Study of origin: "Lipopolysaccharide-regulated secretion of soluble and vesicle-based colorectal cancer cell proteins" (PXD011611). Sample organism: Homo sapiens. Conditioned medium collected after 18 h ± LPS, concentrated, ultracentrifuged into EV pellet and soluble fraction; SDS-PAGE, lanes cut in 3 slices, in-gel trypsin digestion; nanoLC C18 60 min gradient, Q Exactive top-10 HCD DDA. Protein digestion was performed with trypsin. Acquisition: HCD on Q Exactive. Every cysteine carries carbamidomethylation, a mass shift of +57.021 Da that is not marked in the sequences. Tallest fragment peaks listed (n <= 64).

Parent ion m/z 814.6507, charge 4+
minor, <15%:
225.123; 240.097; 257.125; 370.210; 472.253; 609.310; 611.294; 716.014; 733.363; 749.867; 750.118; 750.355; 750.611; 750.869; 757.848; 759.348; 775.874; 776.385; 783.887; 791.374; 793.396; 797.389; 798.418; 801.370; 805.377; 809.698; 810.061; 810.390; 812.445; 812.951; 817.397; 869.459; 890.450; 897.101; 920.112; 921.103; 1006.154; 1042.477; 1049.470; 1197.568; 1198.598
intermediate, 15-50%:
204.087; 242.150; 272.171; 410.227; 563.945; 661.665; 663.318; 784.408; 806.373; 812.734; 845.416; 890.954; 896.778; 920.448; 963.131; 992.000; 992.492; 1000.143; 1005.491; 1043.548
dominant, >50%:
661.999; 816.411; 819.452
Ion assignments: 272.171 [y2], 472.253 [y4], 609.310 [y5], 819.452 [y7], 410.227 [y7++], 845.416 [y15++], 563.945 [y15+++], 920.112 [y25+++], 1005.491 [y27+++], 242.150 [b2], 370.210 [b3], 869.459 [b8], 663.318 [b12++], 783.887 [b14++], 225.123 [b2-NH3], 810.390 [precursor-NH3++++]
Sequences that fit:
- LQQQASGRPPM[Oxidation]DLQPQSSDEQVPLHEAPR, probability 90%
Error: -0.0 ppm
Explained intensity: 30%
Protein: AP-5 complex subunit sigma-1 (AP5S1, Q9NUS5)
Location: 67-95
Taxon: Homo sapiens
Neutral mass: 3254.574 Da
Residues the ladder does not order: L1-Q2, A5-R8, P9-D12, L13-Q14, P15-V22, P23-L24, E26-A27, P28-R29